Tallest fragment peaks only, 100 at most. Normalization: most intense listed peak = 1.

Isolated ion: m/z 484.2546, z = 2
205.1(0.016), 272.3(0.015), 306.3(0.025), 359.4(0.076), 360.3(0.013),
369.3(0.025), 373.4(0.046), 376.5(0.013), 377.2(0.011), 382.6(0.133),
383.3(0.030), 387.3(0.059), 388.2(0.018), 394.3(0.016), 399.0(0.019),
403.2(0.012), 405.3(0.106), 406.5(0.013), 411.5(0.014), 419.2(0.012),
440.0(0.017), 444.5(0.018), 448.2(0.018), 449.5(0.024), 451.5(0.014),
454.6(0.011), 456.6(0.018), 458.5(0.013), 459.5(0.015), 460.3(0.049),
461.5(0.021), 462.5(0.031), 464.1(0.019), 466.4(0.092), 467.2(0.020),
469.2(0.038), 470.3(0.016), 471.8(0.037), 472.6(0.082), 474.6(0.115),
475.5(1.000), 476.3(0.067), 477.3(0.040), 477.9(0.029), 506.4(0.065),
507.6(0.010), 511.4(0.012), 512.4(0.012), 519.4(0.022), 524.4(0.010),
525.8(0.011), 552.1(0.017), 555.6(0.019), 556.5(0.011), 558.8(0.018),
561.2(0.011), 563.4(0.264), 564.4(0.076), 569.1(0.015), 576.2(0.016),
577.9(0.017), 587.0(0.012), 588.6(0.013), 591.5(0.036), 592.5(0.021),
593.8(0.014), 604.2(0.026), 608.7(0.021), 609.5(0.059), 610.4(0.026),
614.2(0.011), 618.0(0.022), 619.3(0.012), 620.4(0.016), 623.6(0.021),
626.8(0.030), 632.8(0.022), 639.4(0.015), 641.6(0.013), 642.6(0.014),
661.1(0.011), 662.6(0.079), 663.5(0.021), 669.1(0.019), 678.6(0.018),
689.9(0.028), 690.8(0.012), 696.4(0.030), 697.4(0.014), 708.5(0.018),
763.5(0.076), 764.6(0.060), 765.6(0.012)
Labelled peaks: y3 +SPR = 359.4, y4 +F = 506.4, y5 +G = 563.4, y6 +V = 662.6, y7 +T = 763.5, y7^2+ = 382.6, b3 +GFT = 306.3, b4 +V = 405.3, b5 +G = 462.5, b6 +F = 609.5, b7 +S = 696.4, b4-H2O = 387.3, b6-H2O = 591.5, p-H2O^2+ = 475.5, y3 isotope = 360.3, b4-H2O isotope = 388.2, y4 isotope = 507.6, y5 isotope = 564.4, b6 isotope = 610.4, y6 isotope = 663.5, b7 isotope = 697.4
Call: GFTVGFSPR 99%
Share of listed intensity explained: 57%
Cleavages seen: 6 of 8
Order not shown by the fragments: G1-F2, P8-R9

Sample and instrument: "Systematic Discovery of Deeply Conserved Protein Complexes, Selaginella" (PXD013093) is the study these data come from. The biological material was derived from Selaginella moellendorffii. Recorded for this sample: run type: fraction series; material: green tissue; extract: native protein extract, size exclusion chromatography; fraction: SEC fraction 05. Cleavage enzyme: trypsin. Data were collected on Orbitrap Fusion Lumos. Fragment masses are of low resolution, good to about 0.5 m/z.